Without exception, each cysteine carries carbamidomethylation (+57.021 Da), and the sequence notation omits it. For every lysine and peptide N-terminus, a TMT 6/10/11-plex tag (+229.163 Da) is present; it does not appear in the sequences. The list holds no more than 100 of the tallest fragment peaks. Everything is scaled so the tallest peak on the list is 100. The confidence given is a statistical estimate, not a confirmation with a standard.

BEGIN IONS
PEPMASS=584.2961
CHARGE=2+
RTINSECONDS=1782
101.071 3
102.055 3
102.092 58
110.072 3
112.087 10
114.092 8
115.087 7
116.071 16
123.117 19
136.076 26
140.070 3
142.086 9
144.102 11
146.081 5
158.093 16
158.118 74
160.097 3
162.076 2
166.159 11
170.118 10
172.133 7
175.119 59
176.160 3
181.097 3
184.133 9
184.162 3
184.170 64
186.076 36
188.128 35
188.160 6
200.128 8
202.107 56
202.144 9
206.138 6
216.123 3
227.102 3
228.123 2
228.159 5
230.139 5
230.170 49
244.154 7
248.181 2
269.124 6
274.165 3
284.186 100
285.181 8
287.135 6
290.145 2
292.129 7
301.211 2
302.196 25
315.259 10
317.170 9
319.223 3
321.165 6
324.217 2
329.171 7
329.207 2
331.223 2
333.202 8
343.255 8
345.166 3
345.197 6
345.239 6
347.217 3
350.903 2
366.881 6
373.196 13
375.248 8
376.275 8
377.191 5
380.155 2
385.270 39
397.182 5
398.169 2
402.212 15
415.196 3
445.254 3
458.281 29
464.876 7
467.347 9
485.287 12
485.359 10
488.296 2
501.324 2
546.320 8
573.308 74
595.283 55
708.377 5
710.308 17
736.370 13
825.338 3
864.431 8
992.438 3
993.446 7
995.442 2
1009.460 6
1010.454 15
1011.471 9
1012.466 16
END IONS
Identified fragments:
175.12,y1 +R
595.28,y4 +YQE
710.31,y5 +D
825.34,y6 +D
343.26,b1 +L
458.28,b2 +D
573.31,b3 +D
736.37,b4 +Y
864.43,b5 +Q
158.09,y1-NH3
287.14,y2-NH3
415.20,y3-NH3
315.26,a1
708.38,a4
101.07,Imm-Q
102.06,Imm-E
112.09,Imm-R-NH3
136.08,Imm-Y
230.17,cleaved tag
Putative peptide: LDDYQER [0.99]
Modified residues: only the fixed ones
Calculated mass: 1166.5771 Da
Matched intensity: 30%
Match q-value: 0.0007
Residues the ladder does not order: none

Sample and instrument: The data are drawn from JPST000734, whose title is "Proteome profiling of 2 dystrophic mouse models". Derived from Mus musculus. Experimental condition: strain: C57BL/6 background; material: tibialis anterior muscle; health: mixed: healthy and Duchenne muscular dystrophy models; time: 16 weeks of age; multiplexed genotypes: wild type, mdx, mdx52 (3 mice each); fraction: IEF fraction 16. The digest was prepared with trypsin. Fragmentation was carried out by HCD, with Q Exactive as the instrument.